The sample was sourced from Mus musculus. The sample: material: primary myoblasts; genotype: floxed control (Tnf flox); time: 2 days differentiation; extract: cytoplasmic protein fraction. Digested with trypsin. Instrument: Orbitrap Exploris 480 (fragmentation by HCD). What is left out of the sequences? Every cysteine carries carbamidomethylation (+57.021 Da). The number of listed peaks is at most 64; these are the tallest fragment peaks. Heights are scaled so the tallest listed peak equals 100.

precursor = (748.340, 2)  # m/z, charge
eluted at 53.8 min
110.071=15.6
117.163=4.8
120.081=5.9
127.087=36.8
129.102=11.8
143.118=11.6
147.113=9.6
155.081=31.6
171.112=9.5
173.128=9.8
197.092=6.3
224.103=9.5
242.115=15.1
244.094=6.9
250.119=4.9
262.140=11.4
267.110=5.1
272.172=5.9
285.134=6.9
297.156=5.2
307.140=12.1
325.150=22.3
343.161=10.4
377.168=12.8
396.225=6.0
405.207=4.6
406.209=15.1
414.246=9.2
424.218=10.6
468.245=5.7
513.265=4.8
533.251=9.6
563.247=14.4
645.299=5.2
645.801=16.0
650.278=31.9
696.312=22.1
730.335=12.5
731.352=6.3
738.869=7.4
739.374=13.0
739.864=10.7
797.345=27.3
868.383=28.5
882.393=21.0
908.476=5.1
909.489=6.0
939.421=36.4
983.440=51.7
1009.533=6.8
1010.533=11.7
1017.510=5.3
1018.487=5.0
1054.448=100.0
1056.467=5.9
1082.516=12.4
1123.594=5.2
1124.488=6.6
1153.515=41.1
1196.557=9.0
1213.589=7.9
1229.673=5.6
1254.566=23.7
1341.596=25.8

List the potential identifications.
  GPSTVDAAFSWDDK, high

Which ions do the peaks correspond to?
1054.45 y_9, 1153.52 y_10, 127.09 a_2, 939.42 y_8, 650.28 y_5, 155.08 b_2, 868.38 y_7, 797.35 y_6, 1341.60 y_12, 1254.57 y_11, 325.15 b_4-H2O, 242.12 b_3, 563.25 y_4, 377.17 y_3, 129.10 y_1-H2O, 262.14 y_2, 424.22 b_5-H2O, 343.16 b_4, 147.11 y_1, 224.10 b_3-H2O, 120.08 immonium F